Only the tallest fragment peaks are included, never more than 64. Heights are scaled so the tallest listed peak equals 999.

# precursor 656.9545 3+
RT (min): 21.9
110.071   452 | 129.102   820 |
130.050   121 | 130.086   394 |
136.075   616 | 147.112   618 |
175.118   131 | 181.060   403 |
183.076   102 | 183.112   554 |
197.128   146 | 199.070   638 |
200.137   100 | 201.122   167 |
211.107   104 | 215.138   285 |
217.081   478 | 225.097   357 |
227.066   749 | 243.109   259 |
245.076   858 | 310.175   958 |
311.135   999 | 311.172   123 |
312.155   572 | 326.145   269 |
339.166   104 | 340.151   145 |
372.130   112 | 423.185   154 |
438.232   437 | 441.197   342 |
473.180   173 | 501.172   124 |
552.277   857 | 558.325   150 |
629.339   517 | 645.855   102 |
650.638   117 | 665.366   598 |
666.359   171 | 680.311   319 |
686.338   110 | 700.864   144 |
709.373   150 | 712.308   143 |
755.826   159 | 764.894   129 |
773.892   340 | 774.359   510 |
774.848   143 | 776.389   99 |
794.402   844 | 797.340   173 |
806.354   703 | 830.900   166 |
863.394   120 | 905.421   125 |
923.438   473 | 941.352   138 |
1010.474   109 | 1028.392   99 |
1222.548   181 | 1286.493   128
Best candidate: EDITSHM(ox)ESEELNGAYK (0.99)
Formula: C81H125N21O34S; Error: -0.1 ppm; Share of listed intensity explained: 65%; Cleavages seen: 12 of 16; From protein: Osteopontin (SPP1, P10451); Protein positions: 187-203; Measured neutral mass: 1967.842 Da
Marked peaks: y1 +K (147.112) | y2 +Y (310.175) | y4 +GA (438.232) | y5 +N (552.277) | y6 +L (665.366) | y7 +E (794.402) | y8 +E (923.438) | y9 +S (1010.474) | y12^2 +HM(ox)E (712.308) | y13^2 +S (755.826) | y14^2 +T (806.354) | b2 +ED (245.076) | y1-H2O (129.102) | y1-NH3 (130.086) | y4-NH3^2 (211.107) | y7-H2O (776.389) | y11-CH4SO (1222.548) | y12-CH4SO^2 (680.311) | y14-H2O^2 (797.340) | b2-H2O (227.066) | b3-H2O (340.151) | b4-H2O (441.197) | b9-H2O (1028.392) | b11-H2O (1286.493) | a2 (217.081) | internal IT-H2O (197.128) | internal IT (215.138) | internal SH (225.097) | internal NGA (243.109) | internal TSH (326.145) | internal SHM(ox) (372.130) | internal TSHM(ox) (473.180) | internal SHM(ox)E (501.172) | H immonium (110.071) | Y immonium (136.075)

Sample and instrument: Species sampled: Homo sapiens. Conditions of this sample: material: urine; clinical group: healthy; extract: protein fraction (ultrafiltration retentate, digested); fraction: fraction 6; method: LC-MS/MS, Q Exactive. Fragmented using HCD.